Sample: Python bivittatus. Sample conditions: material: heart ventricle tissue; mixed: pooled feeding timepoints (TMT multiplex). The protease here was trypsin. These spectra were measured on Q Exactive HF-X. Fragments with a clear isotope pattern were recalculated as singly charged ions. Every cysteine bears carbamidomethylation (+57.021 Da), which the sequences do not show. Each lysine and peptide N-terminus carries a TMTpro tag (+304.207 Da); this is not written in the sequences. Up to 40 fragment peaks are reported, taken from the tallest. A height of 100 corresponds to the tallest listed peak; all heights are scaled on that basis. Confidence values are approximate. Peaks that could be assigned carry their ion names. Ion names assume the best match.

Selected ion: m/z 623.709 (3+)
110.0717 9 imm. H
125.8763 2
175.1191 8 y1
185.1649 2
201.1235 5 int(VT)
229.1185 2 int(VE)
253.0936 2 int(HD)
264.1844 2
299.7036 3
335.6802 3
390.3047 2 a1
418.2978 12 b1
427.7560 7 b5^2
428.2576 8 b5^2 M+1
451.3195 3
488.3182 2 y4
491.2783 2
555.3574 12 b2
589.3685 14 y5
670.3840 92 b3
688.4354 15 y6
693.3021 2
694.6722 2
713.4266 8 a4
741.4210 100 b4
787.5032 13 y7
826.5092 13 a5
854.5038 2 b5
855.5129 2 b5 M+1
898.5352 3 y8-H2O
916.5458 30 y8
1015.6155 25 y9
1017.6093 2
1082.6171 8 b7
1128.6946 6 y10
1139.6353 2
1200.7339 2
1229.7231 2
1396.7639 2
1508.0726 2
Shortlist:
  LHDAIVEVVTSLLR	99%
Molecular formula: C78[13C]7H146N20[15N]2O24
Explained intensity: 93%
Bonds covered: 11 of 13
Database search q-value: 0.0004
Protein match: Dynamin-1-like protein (DNM1L, A0A9F3QTF0)
Measured neutral mass: 1868.105 Da
Residues the ladder does not order: S11-L13